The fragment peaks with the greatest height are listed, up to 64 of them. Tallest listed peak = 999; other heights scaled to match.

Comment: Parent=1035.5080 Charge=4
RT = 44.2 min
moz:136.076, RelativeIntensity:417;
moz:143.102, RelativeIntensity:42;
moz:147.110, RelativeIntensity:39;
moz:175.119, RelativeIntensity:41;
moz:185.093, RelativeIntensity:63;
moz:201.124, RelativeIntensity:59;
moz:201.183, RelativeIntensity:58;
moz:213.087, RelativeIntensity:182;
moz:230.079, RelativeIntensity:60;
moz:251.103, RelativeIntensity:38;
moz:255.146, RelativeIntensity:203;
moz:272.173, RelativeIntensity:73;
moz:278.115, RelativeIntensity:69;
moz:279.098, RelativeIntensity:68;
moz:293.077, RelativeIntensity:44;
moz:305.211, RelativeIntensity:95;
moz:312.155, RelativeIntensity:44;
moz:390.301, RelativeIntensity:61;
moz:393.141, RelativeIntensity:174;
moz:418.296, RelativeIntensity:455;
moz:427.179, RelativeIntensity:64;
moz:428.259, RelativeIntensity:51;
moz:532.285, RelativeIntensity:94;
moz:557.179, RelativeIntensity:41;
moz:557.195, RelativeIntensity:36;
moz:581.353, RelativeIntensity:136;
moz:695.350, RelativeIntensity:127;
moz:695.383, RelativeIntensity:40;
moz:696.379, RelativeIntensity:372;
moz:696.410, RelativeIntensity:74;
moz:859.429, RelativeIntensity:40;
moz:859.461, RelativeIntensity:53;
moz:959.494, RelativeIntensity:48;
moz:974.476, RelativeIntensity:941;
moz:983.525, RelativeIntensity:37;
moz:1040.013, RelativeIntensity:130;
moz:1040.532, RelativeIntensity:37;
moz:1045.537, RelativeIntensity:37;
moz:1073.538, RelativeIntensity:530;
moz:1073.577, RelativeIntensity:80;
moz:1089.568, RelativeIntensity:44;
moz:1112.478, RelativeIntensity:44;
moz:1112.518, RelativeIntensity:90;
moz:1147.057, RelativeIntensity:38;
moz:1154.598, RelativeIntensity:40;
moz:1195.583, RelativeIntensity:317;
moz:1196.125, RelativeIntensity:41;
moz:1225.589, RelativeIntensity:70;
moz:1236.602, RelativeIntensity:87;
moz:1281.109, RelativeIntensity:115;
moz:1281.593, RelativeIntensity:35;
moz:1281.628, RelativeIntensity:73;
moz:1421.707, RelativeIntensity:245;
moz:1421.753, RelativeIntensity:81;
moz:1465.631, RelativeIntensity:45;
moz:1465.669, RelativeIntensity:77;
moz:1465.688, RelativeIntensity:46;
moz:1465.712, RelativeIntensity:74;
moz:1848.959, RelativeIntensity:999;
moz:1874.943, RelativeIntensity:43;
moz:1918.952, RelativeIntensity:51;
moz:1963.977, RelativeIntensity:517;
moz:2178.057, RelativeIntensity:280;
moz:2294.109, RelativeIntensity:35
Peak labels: y1 at 175.119, y2 at 272.173, y4 at 532.285, y5 at 695.350, y10 at 1112.518, y11 at 1225.589, y13 at 1421.707, y17 at 1848.959, y18 at 1963.977, y19++ at 1040.013, y20 at 2178.057, y21++ at 1147.057, y22++ at 1195.583, y24++ at 1281.109, b1 at 418.296, b2 at 581.353, b3 at 696.379, b4 at 859.461, b5 at 974.476, b6 at 1073.538, b7 at 1236.602, b9 at 1465.688, y2-NH3 at 255.146, a1 at 390.301, int(PD-CO) at 185.093, int(SL) at 201.124, int(PD) at 213.087, int(ND) at 230.079, int(YD-CO) at 251.103, int(YN) at 278.115, int(YD) at 279.098, int(PDV) at 312.155, int(YND) at 393.141, int(PDVD) at 427.179, int(SLAR) at 428.259, imm Y at 136.076, cleaved tag at 305.211
Peptide: [+304.2054]-IYDYDVYNDLGNPDVDN[+0.9840]SLARPVLGGSSEYPYPR
Conf.: probable, 95%
Modified residues: an iTRAQ 8-plex tag on the N-terminus and deamidation on N17
Calculated mass: 4137.9750 Da
Precursor mass error: +6.7 ppm
Cleavages seen: 22 of 33
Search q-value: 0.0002
Protein match: Lipoxygenase (Ahy_A09g045487, A0A445BMH5)
Residues: 213-246
Neutral mass: 4138.003 Da

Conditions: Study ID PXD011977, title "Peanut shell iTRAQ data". Species: Arachis hypogaea. The sample: run type: fraction series; material: shell; extract: high-pH reversed-phase peptide fraction; itraq channels: mixed treatment conditions. Enzymatic digestion was performed using trypsin. Recorded on TripleTOF 5600.